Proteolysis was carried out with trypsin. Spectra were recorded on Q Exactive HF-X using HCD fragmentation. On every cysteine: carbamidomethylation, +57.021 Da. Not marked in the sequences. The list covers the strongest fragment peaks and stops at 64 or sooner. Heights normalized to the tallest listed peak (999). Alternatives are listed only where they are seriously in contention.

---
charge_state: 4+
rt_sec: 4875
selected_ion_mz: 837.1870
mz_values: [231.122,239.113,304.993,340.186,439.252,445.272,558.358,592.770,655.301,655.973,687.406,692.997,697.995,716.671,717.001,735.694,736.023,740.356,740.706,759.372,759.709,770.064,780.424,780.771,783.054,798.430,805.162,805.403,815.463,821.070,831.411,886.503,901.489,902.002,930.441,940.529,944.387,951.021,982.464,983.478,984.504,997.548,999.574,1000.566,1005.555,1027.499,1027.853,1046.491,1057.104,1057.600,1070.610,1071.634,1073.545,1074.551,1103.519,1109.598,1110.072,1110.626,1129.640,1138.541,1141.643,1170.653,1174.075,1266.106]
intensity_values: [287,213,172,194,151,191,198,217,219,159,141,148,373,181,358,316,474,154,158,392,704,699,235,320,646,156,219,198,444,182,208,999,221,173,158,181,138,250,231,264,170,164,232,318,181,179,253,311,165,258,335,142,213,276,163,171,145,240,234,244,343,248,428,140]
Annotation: 445.272 is y4, 558.358 is y5 +L, 687.406 is y6 +E, 815.463 is y7 +Q, 886.503 is y8 +A, 999.574 is y9 +I, 1070.610 is y10 +A, 1141.643 is y11 +A, 1005.555 is y18++, 1109.598 is y20++ +AH, 984.504 is y27+++, 805.162 is y29++++ +HE, 982.464 is b17++, 655.301 is b17+++, 1046.491 is b18++ +Q, 697.995 is b18+++, 735.694 is b19+++ +I, 1138.541 is b20++ +A, 759.372 is b20+++, 1174.075 is b21++ +A, 783.054 is b21+++, 798.430 is y7-NH3, 736.023 is b19+++ isotope, 759.709 is b20+++ isotope
Proposed sequence: KHEAFESDLAAHQDRVEQIAAIAQELNALK - 0.90
Formula: C145H233N43O48 | Precursor mass error: +2.3 ppm | Matched intensity: 48% | Backbone bonds with an ion: 14 of 29 | Precursor neutral mass: 3344.719 Da